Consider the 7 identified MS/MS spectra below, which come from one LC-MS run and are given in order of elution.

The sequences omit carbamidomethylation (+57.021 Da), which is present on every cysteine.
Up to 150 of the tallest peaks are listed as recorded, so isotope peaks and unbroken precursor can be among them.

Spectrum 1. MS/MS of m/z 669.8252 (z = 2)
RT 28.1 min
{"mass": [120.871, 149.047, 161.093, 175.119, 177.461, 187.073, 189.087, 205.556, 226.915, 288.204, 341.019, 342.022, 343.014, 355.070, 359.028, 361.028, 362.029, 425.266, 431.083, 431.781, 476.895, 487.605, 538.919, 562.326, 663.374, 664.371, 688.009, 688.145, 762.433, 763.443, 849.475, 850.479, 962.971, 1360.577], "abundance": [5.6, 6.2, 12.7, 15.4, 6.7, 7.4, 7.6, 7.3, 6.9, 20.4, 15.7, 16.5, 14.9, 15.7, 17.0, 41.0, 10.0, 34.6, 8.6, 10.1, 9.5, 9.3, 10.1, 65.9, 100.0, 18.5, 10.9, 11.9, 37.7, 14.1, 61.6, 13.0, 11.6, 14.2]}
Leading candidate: TSDGESVTHHIR - very strong
Precursor mass error: +2.6 ppm
Backbone bonds with an ion: 8 of 11
Organism: Homo sapiens
Precursor neutral mass: 1337.636 Da
Ions assigned: 161.093 a(2) | 175.119 y(1) | 187.073 int. GE | 189.087 b(2) | 288.204 y(2) | 425.266 y(3) | 562.326 y(4) | 663.374 y(5) | 664.371 y(5) 13C | 762.433 y(6) | 763.443 y(6) 13C | 849.475 y(7) | 850.479 y(7) 13C

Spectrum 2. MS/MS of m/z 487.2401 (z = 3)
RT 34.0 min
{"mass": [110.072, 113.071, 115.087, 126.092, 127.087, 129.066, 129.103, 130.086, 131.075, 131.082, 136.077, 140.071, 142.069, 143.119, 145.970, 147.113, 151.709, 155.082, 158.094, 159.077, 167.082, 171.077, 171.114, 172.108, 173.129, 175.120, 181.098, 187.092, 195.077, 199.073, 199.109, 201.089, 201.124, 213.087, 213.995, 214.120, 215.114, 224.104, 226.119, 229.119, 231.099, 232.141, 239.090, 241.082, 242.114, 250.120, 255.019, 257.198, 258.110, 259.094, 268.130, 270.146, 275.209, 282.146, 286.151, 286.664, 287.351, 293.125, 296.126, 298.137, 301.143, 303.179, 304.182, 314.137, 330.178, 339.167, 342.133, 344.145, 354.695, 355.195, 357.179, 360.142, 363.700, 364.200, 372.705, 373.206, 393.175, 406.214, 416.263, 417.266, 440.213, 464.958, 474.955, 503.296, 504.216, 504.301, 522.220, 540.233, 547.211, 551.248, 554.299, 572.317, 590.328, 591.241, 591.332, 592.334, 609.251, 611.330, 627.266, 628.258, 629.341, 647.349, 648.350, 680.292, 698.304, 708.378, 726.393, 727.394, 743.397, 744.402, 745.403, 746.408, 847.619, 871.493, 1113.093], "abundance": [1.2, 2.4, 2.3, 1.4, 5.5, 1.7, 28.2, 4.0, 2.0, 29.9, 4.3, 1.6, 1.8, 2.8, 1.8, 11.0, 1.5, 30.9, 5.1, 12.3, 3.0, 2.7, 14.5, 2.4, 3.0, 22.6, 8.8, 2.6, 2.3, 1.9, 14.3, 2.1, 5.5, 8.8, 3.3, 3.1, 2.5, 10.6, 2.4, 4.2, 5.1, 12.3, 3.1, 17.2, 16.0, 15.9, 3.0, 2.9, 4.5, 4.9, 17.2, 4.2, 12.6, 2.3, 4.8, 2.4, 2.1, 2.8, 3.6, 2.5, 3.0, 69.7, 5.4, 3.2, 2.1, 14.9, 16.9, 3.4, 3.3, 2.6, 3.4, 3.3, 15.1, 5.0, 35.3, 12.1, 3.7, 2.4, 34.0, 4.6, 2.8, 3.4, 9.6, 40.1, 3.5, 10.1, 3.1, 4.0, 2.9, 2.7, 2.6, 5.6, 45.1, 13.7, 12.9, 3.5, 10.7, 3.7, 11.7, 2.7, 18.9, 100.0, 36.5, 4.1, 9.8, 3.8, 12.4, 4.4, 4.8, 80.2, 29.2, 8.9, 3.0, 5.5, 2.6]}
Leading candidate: EETPTSAPGSSLAGR - very strong
Precursor mass error: +2.3 ppm
Backbone bonds with an ion: 10 of 14
Organism: Homo sapiens
Precursor neutral mass: 1458.698 Da
Ions assigned: 127.087 int. PG-CO | 129.066 int. AG | 131.082 int. SA-CO | 155.082 int. PG | 158.094 y(1)-NH3 | 159.077 int. SA | 171.114 int. TP-CO | 173.129 int. SL-CO | 175.120 y(1) | 181.098 int. TP-H2O | 199.109 int. TP | 201.124 int. SL | 215.114 y(2)-NH3 | 224.104 int. PGS-H2O | 226.119 int. APG | 231.099 a(2) | 232.141 y(2) | 241.082 b(2)-H2O | 242.114 int. PGS | 259.094 b(2) | 286.151 y(3)-NH3 | 286.664 y(6)-H2O 2+ | 303.179 y(3) | 304.182 y(3) 13C | 342.133 b(3)-H2O | 357.179 int. PTSA | 360.142 b(3) | 363.700 y(8)-H2O 2+ | 364.200 y(8)-H2O 2+ 13C | 372.705 y(8) 2+ | 373.206 y(8) 2+ 13C | 416.263 y(4) | 417.266 y(4) 13C | 503.296 y(5) | 504.301 y(5) 13C | 540.233 b(5)-H2O | 572.317 y(6)-H2O | 590.328 y(6) | 591.332 y(6) 13C | 592.334 y(6) 13C2 | 627.266 b(6)-H2O | 629.341 y(7)-H2O | 647.349 y(7) | 648.350 y(7) 13C | 698.304 b(7)-H2O | 726.393 y(8)-H2O | 727.394 y(8)-H2O 13C | 744.402 y(8) | 745.403 y(8) 13C | 746.408 y(8) 13C2

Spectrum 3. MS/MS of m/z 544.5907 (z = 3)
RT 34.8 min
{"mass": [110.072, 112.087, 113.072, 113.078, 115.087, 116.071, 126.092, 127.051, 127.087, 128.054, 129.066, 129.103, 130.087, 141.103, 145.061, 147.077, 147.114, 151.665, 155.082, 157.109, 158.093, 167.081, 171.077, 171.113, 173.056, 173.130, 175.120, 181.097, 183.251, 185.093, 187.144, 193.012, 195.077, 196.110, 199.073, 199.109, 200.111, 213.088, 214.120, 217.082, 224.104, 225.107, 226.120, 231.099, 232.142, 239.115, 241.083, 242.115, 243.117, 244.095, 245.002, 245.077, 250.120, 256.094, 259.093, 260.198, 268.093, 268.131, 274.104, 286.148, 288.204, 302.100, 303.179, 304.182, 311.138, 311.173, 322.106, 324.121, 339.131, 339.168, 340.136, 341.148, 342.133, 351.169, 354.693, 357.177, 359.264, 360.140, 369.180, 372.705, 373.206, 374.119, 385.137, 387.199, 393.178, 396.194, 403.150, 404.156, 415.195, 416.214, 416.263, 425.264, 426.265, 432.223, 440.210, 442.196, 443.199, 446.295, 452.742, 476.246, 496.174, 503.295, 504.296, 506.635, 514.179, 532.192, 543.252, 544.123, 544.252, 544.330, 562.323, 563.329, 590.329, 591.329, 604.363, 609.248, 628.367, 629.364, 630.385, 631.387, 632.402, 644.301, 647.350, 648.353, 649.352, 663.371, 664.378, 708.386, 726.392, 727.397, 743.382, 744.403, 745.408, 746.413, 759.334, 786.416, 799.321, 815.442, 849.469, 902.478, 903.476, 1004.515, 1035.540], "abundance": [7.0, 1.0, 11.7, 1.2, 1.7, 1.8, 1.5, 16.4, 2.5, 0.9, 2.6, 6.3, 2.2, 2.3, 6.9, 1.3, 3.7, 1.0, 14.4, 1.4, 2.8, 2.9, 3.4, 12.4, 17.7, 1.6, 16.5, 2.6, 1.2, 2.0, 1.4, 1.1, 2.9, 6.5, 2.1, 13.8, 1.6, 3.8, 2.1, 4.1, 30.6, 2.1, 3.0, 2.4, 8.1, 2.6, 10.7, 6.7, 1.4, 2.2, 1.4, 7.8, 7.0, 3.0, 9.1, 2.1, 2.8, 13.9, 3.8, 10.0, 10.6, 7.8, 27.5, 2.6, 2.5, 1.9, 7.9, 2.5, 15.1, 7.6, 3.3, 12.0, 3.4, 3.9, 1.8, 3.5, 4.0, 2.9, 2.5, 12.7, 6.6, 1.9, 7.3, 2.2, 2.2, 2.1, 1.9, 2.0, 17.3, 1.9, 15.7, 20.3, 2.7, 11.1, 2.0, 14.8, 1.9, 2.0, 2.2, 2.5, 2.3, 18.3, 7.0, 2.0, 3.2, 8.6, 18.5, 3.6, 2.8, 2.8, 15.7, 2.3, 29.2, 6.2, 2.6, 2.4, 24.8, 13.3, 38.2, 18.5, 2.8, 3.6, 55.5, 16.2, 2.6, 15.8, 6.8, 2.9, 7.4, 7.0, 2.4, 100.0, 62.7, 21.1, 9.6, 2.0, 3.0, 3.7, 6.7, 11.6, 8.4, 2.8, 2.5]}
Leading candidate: GDEETPTSAPGSSLAGR - very strong
Precursor mass error: +4.2 ppm
Backbone bonds with an ion: 13 of 16
Organism: Homo sapiens
Precursor neutral mass: 1630.750 Da
Ions assigned: 112.087 Imm-R-NH3 | 127.087 int. PG-CO | 129.066 int. AG | 145.061 a(2) | 155.082 int. PG | 157.109 y(1)-H2O | 158.093 y(1)-NH3 | 171.113 int. TP-CO | 173.056 b(2) | 175.120 y(1) | 181.097 int. TP-H2O | 199.109 int. TP | 200.111 int. TP 13C | 213.088 int. ET-H2O | 217.082 int. DE-CO | 224.104 int. PGS-H2O | 225.107 int. PGS-H2O 13C | 226.120 int. APG | 231.099 int. ET | 232.142 y(2) | 241.083 int. EE-H2O | 242.115 int. PGS | 243.117 int. PGS 13C | 245.077 int. DE | 259.093 int. EE | 274.104 a(3) | 302.100 b(3) | 303.179 y(3) | 304.182 y(3) 13C | 342.133 int. EET-H2O | 357.177 int. PTSA | 360.140 int. EET | 372.705 y(8) 2+ | 373.206 y(8) 2+ 13C | 374.119 int. DEE | 416.263 y(4) | 503.295 y(5) | 504.296 y(5) 13C | 514.179 b(5)-H2O | 532.192 b(5) | 590.329 y(6) | 591.329 y(6) 13C | 647.350 y(7) | 648.353 y(7) 13C | 649.352 y(7) 13C2 | 726.392 y(8)-H2O | 727.397 y(8)-H2O 13C | 744.403 y(8) | 745.408 y(8) 13C | 746.413 y(8) 13C2 | 799.321 b(8)-H2O | 815.442 y(9) | 902.478 y(10) | 903.476 y(10) 13C

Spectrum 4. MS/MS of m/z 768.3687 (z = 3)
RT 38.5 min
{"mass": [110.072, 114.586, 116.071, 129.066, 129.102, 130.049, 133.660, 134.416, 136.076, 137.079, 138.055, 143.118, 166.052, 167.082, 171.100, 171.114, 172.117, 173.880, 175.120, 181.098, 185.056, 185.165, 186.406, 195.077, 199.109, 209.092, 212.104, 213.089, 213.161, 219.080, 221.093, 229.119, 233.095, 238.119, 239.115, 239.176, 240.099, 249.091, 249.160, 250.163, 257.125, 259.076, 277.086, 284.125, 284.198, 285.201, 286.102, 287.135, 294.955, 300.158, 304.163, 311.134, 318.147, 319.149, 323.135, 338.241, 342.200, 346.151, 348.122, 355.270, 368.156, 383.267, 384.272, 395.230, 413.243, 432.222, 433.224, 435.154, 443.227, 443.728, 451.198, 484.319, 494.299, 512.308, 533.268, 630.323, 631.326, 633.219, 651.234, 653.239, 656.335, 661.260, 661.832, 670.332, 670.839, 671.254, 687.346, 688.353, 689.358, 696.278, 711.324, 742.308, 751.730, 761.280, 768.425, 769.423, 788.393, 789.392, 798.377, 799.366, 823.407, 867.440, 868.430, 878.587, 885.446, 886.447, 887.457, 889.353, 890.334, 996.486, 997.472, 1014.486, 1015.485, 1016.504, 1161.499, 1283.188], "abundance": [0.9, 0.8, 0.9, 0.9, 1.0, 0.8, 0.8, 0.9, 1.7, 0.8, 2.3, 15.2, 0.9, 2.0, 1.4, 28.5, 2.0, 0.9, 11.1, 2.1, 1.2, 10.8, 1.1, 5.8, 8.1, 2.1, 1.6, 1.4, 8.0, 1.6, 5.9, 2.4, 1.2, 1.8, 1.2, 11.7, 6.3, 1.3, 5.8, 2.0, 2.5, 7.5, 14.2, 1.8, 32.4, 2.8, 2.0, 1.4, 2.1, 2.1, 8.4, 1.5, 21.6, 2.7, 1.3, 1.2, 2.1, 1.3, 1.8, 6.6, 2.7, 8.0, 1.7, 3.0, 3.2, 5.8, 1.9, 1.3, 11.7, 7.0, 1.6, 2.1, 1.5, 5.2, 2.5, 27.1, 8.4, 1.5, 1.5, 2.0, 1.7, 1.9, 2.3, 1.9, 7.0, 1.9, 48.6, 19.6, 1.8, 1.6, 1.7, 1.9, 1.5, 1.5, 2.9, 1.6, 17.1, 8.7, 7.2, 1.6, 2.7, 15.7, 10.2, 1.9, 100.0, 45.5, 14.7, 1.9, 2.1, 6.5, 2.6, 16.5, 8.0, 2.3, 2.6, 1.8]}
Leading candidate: AVLVEQQTDSAM[+15.9949]EPTGPTQER - very strong
Precursor mass error: +4.1 ppm
Backbone bonds with an ion: 13 of 20
Organism: Homo sapiens
Precursor neutral mass: 2302.084 Da
Ions assigned: 143.118 a(2) | 171.114 b(2) | 172.117 b(2) 13C | 175.120 y(1) | 181.098 int. PT-H2O | 185.165 int. VL-CO | 199.109 int. PT | 213.161 int. VL | 219.080 int. AM[+15.9949] | 229.119 int. VE | 249.091 int. M[+15.9949]E-CO | 257.125 int. QQ | 259.076 int. M[+15.9949]E-H2O | 277.086 int. M[+15.9949]E | 284.198 b(3) | 285.201 b(3) 13C | 287.135 y(2)-NH3 | 304.163 y(2) | 348.122 int. AM[+15.9949]E | 355.270 a(4) | 383.267 b(4) | 384.272 b(4) 13C | 432.222 y(3) | 433.224 y(3) 13C | 435.154 int. SAM[+15.9949]E | 443.227 y(8) 2+ | 443.728 y(8) 2+ 13C | 494.299 b(5)-H2O | 512.308 b(5) | 533.268 y(4) | 630.323 y(5) | 631.326 y(5) 13C | 687.346 y(6) | 688.353 y(6) 13C | 689.358 y(6) 13C2 | 788.393 y(7) | 789.392 y(7) 13C | 867.440 y(8)-H2O | 885.446 y(8) | 886.447 y(8) 13C | 887.457 y(8) 13C2 | 996.486 y(9)-H2O | 997.472 y(9)-NH3 | 1014.486 y(9) | 1015.485 y(9) 13C

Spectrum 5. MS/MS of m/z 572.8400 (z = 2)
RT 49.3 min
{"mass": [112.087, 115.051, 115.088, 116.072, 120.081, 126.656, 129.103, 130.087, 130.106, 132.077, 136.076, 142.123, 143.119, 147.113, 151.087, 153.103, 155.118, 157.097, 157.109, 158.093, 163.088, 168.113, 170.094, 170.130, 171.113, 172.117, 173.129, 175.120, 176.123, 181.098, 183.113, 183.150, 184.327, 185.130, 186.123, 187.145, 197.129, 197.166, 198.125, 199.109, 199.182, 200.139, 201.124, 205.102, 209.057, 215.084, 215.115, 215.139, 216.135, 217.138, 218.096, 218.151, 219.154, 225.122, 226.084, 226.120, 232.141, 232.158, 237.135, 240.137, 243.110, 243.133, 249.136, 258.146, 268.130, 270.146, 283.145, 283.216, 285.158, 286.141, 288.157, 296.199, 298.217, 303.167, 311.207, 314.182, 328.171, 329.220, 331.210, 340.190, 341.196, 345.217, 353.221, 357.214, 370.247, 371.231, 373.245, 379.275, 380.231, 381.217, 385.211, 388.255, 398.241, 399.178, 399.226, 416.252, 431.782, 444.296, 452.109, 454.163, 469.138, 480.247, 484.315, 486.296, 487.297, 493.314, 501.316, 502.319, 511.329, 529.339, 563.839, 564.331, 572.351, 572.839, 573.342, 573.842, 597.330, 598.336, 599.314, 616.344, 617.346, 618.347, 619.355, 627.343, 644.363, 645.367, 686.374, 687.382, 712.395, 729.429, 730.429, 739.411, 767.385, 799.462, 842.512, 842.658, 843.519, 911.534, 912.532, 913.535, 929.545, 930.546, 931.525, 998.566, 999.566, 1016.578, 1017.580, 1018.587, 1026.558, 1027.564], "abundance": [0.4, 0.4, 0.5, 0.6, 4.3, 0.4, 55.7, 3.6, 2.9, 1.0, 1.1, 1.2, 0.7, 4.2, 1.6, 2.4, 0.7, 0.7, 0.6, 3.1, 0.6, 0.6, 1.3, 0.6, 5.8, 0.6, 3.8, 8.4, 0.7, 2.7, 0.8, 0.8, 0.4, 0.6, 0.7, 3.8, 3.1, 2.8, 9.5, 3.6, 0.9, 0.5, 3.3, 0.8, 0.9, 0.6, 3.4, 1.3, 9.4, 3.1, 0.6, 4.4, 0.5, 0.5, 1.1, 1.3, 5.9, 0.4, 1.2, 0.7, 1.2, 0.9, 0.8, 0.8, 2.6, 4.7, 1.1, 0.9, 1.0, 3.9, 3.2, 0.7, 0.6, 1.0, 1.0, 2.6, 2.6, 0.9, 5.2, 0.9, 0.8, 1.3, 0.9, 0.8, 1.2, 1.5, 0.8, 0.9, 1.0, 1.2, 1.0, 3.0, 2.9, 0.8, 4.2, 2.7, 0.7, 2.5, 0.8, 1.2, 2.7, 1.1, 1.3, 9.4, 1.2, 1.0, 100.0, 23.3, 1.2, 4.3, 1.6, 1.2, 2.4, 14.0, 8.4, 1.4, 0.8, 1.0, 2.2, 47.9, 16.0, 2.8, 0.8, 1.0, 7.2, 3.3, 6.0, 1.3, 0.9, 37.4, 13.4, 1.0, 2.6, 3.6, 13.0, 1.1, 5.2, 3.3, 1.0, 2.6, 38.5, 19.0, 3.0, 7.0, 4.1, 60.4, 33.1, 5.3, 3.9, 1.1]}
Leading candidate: KSSLIN[+0.9840]GLVGR - very strong
Precursor mass error: +3.7 ppm
Backbone bonds with an ion: 10 of 10
Organism: Homo sapiens
Precursor neutral mass: 1143.665 Da
Ions assigned: 112.087 Imm-R-NH3 | 129.103 int. VG-CO | 130.106 int. VG-CO 13C | 143.119 int. GL-CO | 157.097 int. VG | 157.109 y(1)-H2O | 158.093 y(1)-NH3 | 171.113 int. GL | 172.117 int. GL 13C | 173.129 int. SL-CO | 175.120 y(1) | 176.123 y(1) 13C | 183.113 int. SL-H2O | 198.125 b(2)-H2O | 199.109 b(2)-NH3 | 201.124 int. SL | 215.115 y(2)-NH3 | 216.135 b(2) | 217.138 b(2) 13C | 232.141 y(2) | 270.146 int. SSL-H2O | 285.158 b(3)-H2O | 286.141 b(3)-NH3 | 288.157 int. SSL | 303.167 b(3) | 314.182 y(3)-NH3 | 331.210 y(3) | 385.211 int. N[+0.9840]GLV | 388.255 a(4) | 398.241 b(4)-H2O | 399.226 b(4)-NH3 | 416.252 b(4) | 444.296 y(4) | 501.316 y(5) | 502.319 y(5) 13C | 511.329 b(5)-H2O | 529.339 b(5) | 563.839 precursor-H2O 2+ | 564.331 precursor-NH3 2+ | 572.839 precursor 2+ | 573.342 precursor 2+ 13C | 573.842 precursor 2+ 13C2 | 599.314 y(6)-NH3 | 616.344 y(6) | 617.346 y(6) 13C | 618.347 y(6) 13C2 | 619.355 y(6) 13C3 | 627.343 b(6)-NH3 | 644.363 b(6) | 645.367 b(6) 13C | 712.395 y(7)-NH3 | 729.429 y(7) | 730.429 y(7) 13C | 842.512 y(8) | 843.519 y(8) 13C | 911.534 y(9)-H2O | 912.532 y(9)-H2O 13C | 913.535 b(9) | 929.545 y(9) | 930.546 y(9) 13C | 998.566 y(10)-H2O | 999.566 y(10)-H2O 13C | 1016.578 y(10) | 1017.580 y(10) 13C | 1018.587 y(10) 13C2

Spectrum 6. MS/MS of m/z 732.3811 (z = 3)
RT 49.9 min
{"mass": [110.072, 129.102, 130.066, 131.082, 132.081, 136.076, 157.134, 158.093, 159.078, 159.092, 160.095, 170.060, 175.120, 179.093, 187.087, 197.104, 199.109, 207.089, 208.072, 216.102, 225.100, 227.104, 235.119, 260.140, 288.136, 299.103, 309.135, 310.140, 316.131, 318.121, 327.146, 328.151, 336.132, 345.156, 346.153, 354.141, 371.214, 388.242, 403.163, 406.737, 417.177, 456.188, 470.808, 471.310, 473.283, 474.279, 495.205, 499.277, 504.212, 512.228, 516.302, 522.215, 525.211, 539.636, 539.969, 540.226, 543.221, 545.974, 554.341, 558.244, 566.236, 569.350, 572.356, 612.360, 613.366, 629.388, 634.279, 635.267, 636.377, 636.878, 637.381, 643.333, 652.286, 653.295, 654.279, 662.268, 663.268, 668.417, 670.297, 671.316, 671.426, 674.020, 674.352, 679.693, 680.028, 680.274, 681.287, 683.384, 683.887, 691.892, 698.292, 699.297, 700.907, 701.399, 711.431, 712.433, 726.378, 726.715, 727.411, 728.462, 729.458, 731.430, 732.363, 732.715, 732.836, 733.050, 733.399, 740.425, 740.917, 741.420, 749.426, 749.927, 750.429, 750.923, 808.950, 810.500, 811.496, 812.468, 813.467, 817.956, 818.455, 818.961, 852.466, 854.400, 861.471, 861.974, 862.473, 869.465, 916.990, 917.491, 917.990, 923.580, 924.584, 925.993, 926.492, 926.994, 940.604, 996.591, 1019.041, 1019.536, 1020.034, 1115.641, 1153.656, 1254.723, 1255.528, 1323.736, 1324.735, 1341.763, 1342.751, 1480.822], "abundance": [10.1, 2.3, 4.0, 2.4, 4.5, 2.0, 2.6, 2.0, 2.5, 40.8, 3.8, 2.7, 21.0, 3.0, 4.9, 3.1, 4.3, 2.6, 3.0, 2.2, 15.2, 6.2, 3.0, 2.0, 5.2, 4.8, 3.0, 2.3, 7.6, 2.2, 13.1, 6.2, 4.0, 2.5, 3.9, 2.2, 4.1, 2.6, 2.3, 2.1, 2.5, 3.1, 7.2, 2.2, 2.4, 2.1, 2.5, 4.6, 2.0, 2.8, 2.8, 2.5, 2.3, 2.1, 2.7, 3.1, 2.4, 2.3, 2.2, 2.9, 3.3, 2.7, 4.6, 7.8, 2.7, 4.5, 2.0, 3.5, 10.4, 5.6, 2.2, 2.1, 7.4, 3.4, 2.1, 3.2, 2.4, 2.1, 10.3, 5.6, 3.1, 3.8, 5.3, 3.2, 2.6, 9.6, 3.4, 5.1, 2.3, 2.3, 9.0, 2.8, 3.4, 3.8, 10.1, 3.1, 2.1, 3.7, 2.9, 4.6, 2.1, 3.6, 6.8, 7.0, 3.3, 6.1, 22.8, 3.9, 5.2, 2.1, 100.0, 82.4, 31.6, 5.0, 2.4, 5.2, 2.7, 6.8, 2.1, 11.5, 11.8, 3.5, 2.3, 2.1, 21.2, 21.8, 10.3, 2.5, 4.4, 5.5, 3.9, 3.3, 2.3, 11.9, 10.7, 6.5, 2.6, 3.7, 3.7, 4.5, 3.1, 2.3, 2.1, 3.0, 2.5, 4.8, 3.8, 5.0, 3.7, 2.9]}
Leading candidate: GTWESHPETTELVVLQGRVG - strong
Precursor mass error: +8.9 ppm
Backbone bonds with an ion: 7 of 19
Organism: Homo sapiens
Precursor neutral mass: 2194.121 Da
Ions assigned: 110.072 Imm-H | 131.082 a(2) | 159.078 b(2) | 159.092 Imm-W | 160.095 Imm-W 13C | 197.104 int. SH-CO | 199.109 int. PE-CO | 207.089 int. SH-H2O | 225.100 int. SH | 227.104 int. PE | 260.140 int. TW-CO | 288.136 int. TW | 316.131 int. WE | 327.146 b(3)-H2O | 328.151 int. PET | 345.156 b(3) | 403.163 int. WES | 456.188 b(4)-H2O | 470.808 y(9) 2+ | 471.310 y(9) 2+ 13C | 504.212 int. TWES | 540.226 int. WESH | 543.221 b(5)-H2O | 558.244 int. PETTE | 612.360 y(6)-NH3 | 613.366 y(6)-NH3 13C | 636.377 y(12) 2+ | 636.878 y(12) 2+ 13C | 637.381 y(12) 2+ 13C2 | 679.693 y(18) 3+ | 680.028 y(18) 3+ 13C | 691.892 y(13)-H2O 2+ | 698.292 b(6) | 699.297 b(6) 13C | 711.431 y(7)-NH3 | 712.433 y(7)-NH3 13C | 726.378 precursor-H2O 3+ | 726.715 precursor-NH3 3+ | 740.425 y(14)-H2O 2+ | 740.917 y(14)-NH3 2+ | 741.420 y(14)-NH3 2+ 13C | 749.426 y(14) 2+ | 749.927 y(14) 2+ 13C | 750.429 y(14) 2+ 13C2 | 808.950 y(15)-H2O 2+ | 810.500 y(8)-NH3 | 811.496 y(8)-NH3 13C | 817.956 y(15) 2+ | 818.455 y(15) 2+ 13C | 818.961 y(15) 2+ 13C2 | 852.466 y(16)-H2O 2+ | 861.471 y(16) 2+ | 861.974 y(16) 2+ 13C | 862.473 y(16) 2+ 13C2 | 916.990 y(17)-H2O 2+ | 917.491 y(17)-NH3 2+ | 917.990 y(17)-NH3 2+ 13C | 923.580 y(9)-NH3 | 924.584 y(9)-NH3 13C | 925.993 y(17) 2+ | 926.492 y(17) 2+ 13C | 926.994 y(17) 2+ 13C2 | 940.604 y(9) | 1019.041 y(18) 2+ | 1019.536 y(18) 2+ 13C | 1020.034 y(18) 2+ 13C2 | 1254.723 y(12)-NH3 | 1255.528 b(11) | 1480.822 y(14)-NH3

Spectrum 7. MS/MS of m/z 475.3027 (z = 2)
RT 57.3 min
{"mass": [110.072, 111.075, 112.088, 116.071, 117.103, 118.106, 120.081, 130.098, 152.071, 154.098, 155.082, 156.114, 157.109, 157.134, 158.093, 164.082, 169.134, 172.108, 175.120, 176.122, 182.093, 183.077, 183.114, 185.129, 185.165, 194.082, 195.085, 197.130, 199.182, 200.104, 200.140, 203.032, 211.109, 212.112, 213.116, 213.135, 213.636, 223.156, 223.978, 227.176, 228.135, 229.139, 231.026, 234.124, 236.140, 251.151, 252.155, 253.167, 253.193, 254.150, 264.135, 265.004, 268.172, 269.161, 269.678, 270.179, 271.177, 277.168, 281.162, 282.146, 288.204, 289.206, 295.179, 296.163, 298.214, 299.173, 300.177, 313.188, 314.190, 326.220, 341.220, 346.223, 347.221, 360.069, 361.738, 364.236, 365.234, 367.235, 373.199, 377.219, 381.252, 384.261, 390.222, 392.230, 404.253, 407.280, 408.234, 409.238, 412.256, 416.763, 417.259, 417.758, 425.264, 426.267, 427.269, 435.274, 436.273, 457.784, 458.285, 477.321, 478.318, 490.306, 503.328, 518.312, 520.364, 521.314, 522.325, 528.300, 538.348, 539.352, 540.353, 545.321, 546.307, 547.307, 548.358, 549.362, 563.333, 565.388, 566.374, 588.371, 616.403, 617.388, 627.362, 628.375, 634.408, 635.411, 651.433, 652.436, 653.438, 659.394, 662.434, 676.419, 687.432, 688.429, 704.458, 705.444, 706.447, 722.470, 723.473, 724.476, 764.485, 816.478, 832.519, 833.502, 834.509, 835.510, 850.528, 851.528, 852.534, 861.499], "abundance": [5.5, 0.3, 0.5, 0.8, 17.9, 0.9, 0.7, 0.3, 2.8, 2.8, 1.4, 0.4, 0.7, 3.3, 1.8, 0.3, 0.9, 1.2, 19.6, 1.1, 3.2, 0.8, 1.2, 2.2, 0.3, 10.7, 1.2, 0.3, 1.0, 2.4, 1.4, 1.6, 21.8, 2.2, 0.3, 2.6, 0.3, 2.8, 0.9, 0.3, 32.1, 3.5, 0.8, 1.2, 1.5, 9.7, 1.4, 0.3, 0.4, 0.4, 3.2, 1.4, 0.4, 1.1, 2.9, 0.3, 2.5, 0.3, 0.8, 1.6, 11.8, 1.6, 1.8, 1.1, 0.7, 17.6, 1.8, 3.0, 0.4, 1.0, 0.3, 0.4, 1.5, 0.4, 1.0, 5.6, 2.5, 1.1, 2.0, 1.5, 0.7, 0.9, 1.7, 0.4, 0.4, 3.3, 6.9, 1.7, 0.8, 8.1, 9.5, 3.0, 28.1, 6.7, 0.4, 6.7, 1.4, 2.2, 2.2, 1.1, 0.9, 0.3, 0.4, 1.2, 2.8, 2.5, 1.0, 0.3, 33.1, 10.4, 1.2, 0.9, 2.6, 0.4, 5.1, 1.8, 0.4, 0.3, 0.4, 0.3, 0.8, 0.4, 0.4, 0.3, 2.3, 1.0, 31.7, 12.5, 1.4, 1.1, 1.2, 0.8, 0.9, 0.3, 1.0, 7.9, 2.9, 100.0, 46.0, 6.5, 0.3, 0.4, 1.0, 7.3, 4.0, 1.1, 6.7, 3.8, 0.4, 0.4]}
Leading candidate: VQALLHLR - very strong
Precursor mass error: +4.2 ppm
Backbone bonds with an ion: 7 of 7
Organism: Homo sapiens
Precursor neutral mass: 948.591 Da
Ions assigned: 110.072 Imm-H | 111.075 Imm-H 13C | 112.088 Imm-R-NH3 | 157.109 y(1)-H2O | 157.134 int. AL-CO | 158.093 y(1)-NH3 | 172.108 int. QA-CO | 175.120 y(1) | 176.122 y(1) 13C | 185.129 int. AL | 199.182 int. LL-CO | 200.104 int. QA | 200.140 a(2) | 211.109 b(2)-NH3 | 212.112 b(2)-NH3 13C | 213.116 b(2)-NH3 13C2 | 223.156 int. LH-CO | 227.176 int. LL | 228.135 b(2) | 229.139 b(2) 13C | 251.151 int. LH | 252.155 int. LH 13C | 269.678 y(4) 2+ | 270.179 y(4) 2+ 13C | 271.177 a(3) | 281.162 b(3)-H2O | 282.146 b(3)-NH3 | 288.204 y(2) | 289.206 y(2) 13C | 298.214 int. ALL | 299.173 b(3) | 300.177 b(3) 13C | 313.188 int. QAL | 314.190 int. QAL 13C | 326.220 y(5) 2+ | 361.738 y(6) 2+ | 364.236 int. LLH | 384.261 a(4) | 408.234 y(3)-NH3 | 409.238 y(3)-NH3 13C | 412.256 b(4) | 417.259 y(7)-NH3 2+ | 417.758 y(7)-NH3 2+ 13C | 425.264 y(3) | 426.267 y(3) 13C | 427.269 y(3) 13C2 | 435.274 int. ALLH | 436.273 int. ALLH 13C | 477.321 int. LLHL | 538.348 y(4) | 539.352 y(4) 13C | 540.353 y(4) 13C2 | 634.408 y(5)-NH3 | 635.411 y(5)-NH3 13C | 651.433 y(5) | 652.436 y(5) 13C | 653.438 y(5) 13C2 | 705.444 y(6)-NH3 | 706.447 y(6)-NH3 13C | 722.470 y(6) | 723.473 y(6) 13C | 724.476 y(6) 13C2 | 833.502 y(7)-NH3 | 834.509 y(7)-NH3 13C | 835.510 y(7)-NH3 13C2 | 850.528 y(7) | 851.528 y(7) 13C | 852.534 y(7) 13C2

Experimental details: Organism: Homo sapiens. Tandem mass spectra were obtained by HCD.